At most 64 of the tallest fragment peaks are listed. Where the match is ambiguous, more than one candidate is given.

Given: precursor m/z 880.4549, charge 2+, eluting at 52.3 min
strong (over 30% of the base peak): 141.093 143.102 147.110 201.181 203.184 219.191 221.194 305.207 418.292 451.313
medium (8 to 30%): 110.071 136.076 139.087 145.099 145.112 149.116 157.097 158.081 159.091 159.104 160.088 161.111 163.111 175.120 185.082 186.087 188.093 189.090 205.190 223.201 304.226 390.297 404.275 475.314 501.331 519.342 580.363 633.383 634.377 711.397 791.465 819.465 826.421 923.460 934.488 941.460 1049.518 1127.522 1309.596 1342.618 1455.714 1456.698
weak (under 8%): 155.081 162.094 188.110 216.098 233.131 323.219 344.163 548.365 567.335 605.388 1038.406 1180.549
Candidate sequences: {"(itraq8)-ITNWDDMEK(itraq8)": "99%"}
Chemical formula: C63[13C]14H122N18[15N]2O24S
Calculated mass: 1758.9072 Da
What each peak is: {"imm. W": 159.091, "a1": 390.297, "b1": 418.292, "y1": 451.313, "b2-H2O": 501.331, "b2": 519.342, "y2": 580.363, "a3": 605.388, "b3": 633.383, "y3": 711.397, "a4": 791.465, "b4": 819.465, "y4": 826.421, "b5": 934.488, "y5": 941.460, "b6": 1049.518, "y6": 1127.522, "b7": 1180.549, "b8": 1309.596, "y8": 1342.618}

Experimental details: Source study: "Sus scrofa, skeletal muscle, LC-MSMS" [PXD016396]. This one is from Sus scrofa domesticus. Recorded for this sample: run type: fraction series; strain: Duroc x Landrace x Large White crossbred; material: longissimus dorsi skeletal muscle; multiplexed diets: control (1.31% lysine), lysine deficiency (0.83% lysine), lysine rescue, pooled reference; fraction: 8. Proteins were cut into peptides with trypsin. Tandem mass spectra were obtained on Orbitrap Fusion by means of HCD fragmentation.